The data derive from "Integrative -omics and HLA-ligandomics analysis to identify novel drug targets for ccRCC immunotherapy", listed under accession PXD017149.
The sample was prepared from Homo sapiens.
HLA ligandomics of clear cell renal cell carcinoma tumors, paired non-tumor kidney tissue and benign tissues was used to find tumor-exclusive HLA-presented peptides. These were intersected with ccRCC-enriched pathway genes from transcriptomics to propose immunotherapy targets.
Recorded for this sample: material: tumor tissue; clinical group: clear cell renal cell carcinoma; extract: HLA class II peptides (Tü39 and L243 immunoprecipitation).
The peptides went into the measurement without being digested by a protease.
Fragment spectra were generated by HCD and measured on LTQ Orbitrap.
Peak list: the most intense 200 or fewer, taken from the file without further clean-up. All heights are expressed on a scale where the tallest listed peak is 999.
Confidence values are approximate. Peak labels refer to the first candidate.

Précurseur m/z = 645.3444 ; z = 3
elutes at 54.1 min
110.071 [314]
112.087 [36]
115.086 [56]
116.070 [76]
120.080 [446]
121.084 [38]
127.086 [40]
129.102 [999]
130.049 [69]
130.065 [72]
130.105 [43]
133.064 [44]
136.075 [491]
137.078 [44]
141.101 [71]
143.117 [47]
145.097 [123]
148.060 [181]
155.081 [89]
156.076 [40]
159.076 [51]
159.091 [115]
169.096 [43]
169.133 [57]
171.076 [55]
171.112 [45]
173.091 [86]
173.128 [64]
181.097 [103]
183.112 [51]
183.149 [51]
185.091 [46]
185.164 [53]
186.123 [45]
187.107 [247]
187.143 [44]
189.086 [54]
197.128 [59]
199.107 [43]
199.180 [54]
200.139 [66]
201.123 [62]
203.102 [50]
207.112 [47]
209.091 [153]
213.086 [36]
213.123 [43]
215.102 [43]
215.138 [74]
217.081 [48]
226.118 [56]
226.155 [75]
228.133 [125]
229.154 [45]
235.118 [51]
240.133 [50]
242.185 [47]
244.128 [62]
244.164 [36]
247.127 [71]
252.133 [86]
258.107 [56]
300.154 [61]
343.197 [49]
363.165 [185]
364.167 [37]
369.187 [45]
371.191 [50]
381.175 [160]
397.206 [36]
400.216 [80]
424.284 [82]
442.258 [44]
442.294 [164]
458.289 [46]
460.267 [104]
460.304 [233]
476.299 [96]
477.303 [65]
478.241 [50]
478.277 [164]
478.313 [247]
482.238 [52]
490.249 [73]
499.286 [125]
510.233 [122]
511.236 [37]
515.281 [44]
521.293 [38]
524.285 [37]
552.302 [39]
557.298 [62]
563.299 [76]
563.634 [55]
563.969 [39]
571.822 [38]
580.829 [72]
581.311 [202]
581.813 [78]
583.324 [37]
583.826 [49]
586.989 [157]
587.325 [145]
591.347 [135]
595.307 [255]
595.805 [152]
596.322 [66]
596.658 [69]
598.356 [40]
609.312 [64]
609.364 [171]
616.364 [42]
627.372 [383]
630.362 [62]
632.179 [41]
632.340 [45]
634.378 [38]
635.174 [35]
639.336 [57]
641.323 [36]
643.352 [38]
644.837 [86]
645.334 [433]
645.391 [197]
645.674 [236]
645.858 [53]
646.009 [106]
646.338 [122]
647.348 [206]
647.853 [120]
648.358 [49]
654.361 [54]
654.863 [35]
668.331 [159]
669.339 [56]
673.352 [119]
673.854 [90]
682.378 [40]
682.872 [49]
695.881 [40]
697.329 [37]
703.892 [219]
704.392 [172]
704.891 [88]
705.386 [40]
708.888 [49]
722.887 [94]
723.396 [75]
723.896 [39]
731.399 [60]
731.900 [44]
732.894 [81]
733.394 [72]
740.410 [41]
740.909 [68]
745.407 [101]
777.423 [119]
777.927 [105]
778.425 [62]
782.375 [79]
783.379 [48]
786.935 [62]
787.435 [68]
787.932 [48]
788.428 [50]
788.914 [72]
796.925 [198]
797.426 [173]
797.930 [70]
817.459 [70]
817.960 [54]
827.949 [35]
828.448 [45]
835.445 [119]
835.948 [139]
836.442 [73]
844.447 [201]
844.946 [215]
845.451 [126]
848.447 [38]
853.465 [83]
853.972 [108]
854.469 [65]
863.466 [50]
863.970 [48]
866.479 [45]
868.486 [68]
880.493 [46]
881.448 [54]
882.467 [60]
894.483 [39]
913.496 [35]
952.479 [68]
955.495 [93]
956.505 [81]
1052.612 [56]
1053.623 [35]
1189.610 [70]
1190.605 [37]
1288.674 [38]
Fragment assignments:
y1	148.060
y2	247.127
y4	490.249
y7	745.407
y8	882.467
y12++	647.348
y13++	703.892
y14++	777.423
y15++	827.949
y15+++	552.302
y16++	863.466
b2	209.091
b4	381.175
b6	641.323
b9	955.495
b11	1189.610
b11++	595.307
b12	1288.674
b13++	673.352
b14++	722.887
b15++	786.935
b16++	844.447
y1-H2O	130.049
b4-H2O	363.165
b5-H2O	510.233
b16-H2O++	835.445
a2	181.097
a3	252.133
precursor-H2O+++	639.336
int VKD	343.197
int GVKD	400.216
Imm-H	110.071
Imm-R-NH3	112.087
Imm-F	120.080
Imm-F M+1	121.084
b4-H2O M+1	364.167
b5-H2O M+1	511.236
b11++ M+1	595.805
y12++ M+1	647.853
y12++ M+2	648.358
b13++ M+1	673.854
y13++ M+1	704.392
y13++ M+2	704.891
y14++ M+1	777.927
y14++ M+2	778.425
b15++ M+1	787.435
b15++ M+2	787.932
b15++ M+3	788.428
y15++ M+1	828.448
b16-H2O++ M+1	835.948
b16-H2O++ M+2	836.442
b16++ M+1	844.946
b16++ M+2	845.451
y16++ M+1	863.970
b9 M+1	956.505
b11 M+1	1190.605
Possible sequences:
- (pyro)-QPATFLARSPHVGVKDVE, 99%
Modified residues: cyclisation to pyroglutamate on the N-terminus
Molecular formula: C87H136N24O26
Calculated mass: 1933.0058 Da
Error: +2.9 ppm
Share of listed intensity explained: 33%
Backbone bonds with an ion: 14 of 17
Protein match: Progranulin (GRN, P28799)
Residues: 503-520
Residues the ladder does not order: Q1-P2, A7-S9